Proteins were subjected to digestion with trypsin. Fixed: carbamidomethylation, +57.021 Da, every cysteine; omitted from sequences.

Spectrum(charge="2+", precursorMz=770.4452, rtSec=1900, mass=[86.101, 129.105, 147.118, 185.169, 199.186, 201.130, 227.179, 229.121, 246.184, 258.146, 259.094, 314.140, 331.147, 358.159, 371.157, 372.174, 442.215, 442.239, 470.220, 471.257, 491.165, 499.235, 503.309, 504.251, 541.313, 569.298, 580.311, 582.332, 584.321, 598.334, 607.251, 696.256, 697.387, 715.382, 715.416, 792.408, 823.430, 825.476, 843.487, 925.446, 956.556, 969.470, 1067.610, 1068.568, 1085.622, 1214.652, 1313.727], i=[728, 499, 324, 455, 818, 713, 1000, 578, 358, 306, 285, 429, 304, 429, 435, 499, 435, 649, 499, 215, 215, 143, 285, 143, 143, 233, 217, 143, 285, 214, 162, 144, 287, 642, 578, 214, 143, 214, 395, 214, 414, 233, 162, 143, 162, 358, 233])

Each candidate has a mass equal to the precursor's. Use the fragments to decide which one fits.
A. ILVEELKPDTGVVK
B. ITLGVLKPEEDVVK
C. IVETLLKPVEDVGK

ILVEELKPDTGVVK, labeled A. Ion matches (b and y): 14 for A, 4 for B and 2 for C.

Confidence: high, 99%
Peak assignments:
ion	m/z
y1	147.118
a2	199.186
b2	227.179
y2	246.184
int TGV	258.146
int VEE	358.159
int PDTG	371.157
int EEL	372.174
int PDTGV	470.220
y5	503.309
b5	584.321
b11++	598.334
b6	697.387
y7	715.382
b7	825.476
y8	843.487
y9	956.556
y10-H2O	1067.610
y10-NH3	1068.568
y10	1085.622
y11	1214.652
y12	1313.727